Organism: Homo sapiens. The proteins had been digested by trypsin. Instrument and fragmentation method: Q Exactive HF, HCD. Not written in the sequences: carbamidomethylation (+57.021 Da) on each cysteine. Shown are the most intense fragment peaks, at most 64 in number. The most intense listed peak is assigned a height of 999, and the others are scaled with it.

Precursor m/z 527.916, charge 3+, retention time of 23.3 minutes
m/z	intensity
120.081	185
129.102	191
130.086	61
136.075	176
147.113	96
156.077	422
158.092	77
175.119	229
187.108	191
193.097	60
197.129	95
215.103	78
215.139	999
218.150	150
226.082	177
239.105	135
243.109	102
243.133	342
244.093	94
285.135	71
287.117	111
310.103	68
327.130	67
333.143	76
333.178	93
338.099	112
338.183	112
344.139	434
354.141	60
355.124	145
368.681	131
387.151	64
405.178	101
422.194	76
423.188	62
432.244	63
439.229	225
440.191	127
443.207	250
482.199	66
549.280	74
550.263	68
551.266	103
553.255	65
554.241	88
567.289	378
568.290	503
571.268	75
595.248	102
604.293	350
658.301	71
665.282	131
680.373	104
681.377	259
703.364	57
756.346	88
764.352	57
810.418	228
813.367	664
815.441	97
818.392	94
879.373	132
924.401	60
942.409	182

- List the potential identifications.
  FHHEGGVDVGDVDAK (very strong, 99%)

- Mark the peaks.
  Imm-F = 120.081; y1-H2O = 129.102; y1-NH3 = 130.086; y1 = 147.113; y2 = 218.150; b2 = 285.135; b6++ = 333.143; y3 = 333.178; b3 = 422.194; y4 = 432.244; b8++ = 440.191; y6 = 604.293; b6 = 665.282; y7 = 703.364; b7 = 764.352; y8 = 818.392; b8 = 879.373

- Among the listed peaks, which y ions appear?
  y1, y2, y3, y4, y6, y7 and y8.

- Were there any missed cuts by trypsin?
  There are none.

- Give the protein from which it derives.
  ATP-citrate synthase (ACLY, P53396), residues 134 to 148.